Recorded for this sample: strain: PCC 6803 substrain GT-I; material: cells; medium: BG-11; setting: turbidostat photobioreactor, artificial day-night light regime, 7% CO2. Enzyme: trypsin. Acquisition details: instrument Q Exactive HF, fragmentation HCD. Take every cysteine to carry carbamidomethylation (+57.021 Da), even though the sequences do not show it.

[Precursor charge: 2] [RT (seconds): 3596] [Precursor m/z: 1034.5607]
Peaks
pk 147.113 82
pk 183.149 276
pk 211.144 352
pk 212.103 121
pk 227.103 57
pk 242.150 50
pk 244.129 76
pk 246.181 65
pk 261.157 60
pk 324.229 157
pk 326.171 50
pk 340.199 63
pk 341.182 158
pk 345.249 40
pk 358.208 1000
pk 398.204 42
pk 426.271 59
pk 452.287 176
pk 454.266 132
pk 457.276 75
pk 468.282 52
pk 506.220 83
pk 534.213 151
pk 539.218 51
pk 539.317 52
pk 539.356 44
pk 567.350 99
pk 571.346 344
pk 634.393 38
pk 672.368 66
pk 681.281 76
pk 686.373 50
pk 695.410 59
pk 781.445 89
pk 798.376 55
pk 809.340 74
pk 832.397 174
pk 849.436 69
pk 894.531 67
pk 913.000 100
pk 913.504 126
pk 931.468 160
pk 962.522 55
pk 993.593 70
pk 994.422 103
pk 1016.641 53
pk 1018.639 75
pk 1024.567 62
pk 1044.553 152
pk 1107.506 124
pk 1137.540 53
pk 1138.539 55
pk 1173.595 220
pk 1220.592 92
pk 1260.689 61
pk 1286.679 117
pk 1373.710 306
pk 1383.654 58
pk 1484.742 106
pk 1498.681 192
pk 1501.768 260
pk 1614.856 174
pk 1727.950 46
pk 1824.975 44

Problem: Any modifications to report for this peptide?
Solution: No reportable modification.

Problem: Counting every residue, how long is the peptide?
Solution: Length: 19 residues.

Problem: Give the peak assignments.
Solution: 147.11 -> y1; 261.16 -> y2; 358.21 -> y3; 457.28 -> y4; 672.37 -> y6; 832.40 -> y7; 931.47 -> y8; 1044.55 -> y9; 1173.60 -> y10; 1286.68 -> y11; 1373.71 -> y12; 1501.77 -> y13; 1614.86 -> y14; 1727.95 -> y15; 1824.98 -> y16; 913.00 -> y16++; 244.13 -> b3; 341.18 -> b4; 454.27 -> b5; 567.35 -> b6; 695.41 -> b7; 1024.57 -> b10; 340.20 -> y3-H2O; 1484.74 -> y13-NH3; 426.27 -> a5; 539.36 -> a6; 183.15 -> internal PI-CO; 211.14 -> internal PI; 212.10 -> internal PN; 242.15 -> internal IQ; 324.23 -> internal PII; 452.29 -> internal PIIQ; 539.32 -> internal PIIQS; 913.50 -> y16++ isotope

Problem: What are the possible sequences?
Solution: SGVPIIQSLEIVCNTVPNK - secure, 99%

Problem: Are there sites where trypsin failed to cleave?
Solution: The peptide contains none.

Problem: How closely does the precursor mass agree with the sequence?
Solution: The calculated m/z is 1034.5590, so the error is +1.7 ppm.

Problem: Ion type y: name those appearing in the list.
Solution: y1, y2, y3, y4, y6, y7, y8, y9, y10, y11, y12, y13, y14, y15 and y16.

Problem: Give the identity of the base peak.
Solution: The ion at m/z 358.208 is y3, corresponding to the last 3 residues (PNK), charge 1+.